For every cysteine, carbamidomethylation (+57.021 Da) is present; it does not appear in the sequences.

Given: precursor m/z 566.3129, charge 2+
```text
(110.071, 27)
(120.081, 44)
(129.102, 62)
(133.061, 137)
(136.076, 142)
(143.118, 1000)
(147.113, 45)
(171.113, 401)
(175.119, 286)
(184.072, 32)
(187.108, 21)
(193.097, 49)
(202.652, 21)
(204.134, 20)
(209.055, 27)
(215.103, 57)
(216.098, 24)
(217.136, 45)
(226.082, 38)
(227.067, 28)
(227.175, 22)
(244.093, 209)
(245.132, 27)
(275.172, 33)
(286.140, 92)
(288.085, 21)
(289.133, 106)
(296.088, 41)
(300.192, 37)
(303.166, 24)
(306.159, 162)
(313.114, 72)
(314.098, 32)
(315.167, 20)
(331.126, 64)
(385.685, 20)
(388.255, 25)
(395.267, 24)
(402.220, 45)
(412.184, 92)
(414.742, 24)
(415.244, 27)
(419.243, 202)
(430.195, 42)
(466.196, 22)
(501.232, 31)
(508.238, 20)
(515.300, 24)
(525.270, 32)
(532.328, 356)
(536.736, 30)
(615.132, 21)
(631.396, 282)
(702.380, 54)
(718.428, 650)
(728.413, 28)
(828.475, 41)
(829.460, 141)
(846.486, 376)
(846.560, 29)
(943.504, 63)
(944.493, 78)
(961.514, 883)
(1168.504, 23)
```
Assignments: a(2) at 143.12, b(2) at 171.11, y(1) at 175.12, internal SV at 187.11, internal VD at 215.10, internal QS at 216.10, internal LM-CO at 217.14, internal LL at 227.18, internal DQ at 244.09, internal LM at 245.13, b(3) at 286.14, y(2)-NH3 at 289.13, internal SVL at 300.19, y(2) at 306.16, internal DQS-H2O at 313.11, internal QSV at 315.17, internal DQS at 331.13, y(3)-NH3 at 402.22, y(7)-H2O++ at 414.74, y(3) at 419.24, internal VDQS at 430.20, b(5) at 501.23, y(4)-NH3 at 515.30, y(4) at 532.33, y(5) at 631.40, y(6) at 718.43, y(7)-H2O at 828.48, y(7)-NH3 at 829.46, y(7) at 846.49, y(8)-H2O at 943.50, y(8)-NH3 at 944.49, y(8) at 961.51
Proposed peptides: {"AVDQSVLLMR": "99%"}
Mods: none
Molecular formula: C48H86N14O15S
Error: -0.5 ppm
Explained intensity: 82%
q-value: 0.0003
Protein: Alpha-2-macroglobulin (A2M, Q7SIH1)
Taxon: Bos taurus
Precursor neutral mass: 1130.611 Da

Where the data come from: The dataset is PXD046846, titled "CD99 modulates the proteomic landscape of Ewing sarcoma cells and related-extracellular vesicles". The sample derives from Homo sapiens. Recorded for this sample: strain: TC-71; material: extracellular vesicles from cell culture medium; health: Ewing sarcoma; medium: IMDM with 10% vesicle-depleted fetal bovine serum; time: 24 h conditioning; extract: RIPA lysate, tryptic digest. The digesting enzyme was trypsin. Acquired on Q Exactive.